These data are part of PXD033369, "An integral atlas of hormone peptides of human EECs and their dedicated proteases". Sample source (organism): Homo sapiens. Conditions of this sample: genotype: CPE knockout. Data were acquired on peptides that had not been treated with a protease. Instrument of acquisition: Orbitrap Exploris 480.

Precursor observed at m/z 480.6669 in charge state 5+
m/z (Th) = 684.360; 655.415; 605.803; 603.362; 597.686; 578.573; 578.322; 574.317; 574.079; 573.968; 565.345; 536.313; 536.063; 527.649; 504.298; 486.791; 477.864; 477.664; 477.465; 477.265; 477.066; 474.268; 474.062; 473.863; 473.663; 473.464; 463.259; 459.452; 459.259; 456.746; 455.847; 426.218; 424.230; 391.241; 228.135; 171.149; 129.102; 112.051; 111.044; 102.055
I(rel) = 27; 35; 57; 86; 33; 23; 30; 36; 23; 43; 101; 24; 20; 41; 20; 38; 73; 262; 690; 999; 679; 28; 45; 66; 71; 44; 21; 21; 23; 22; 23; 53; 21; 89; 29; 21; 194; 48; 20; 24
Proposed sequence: EEKTKEEKPEAKGVKEEVKLA
Confidence in the match: 60%
Observed mass: 2398.298 Da
Interpreted peaks: 477.265 (p-NH3^5), 477.465 (p-NH3^5 13C), 477.066 (p-H2O^5), 477.664 (p-NH3^5 13C2), 391.241 (y11+++), 477.864 (p-NH3^5 13C3), 605.803 (b10-H2O++), 486.791 (y9++), 102.055 (a1)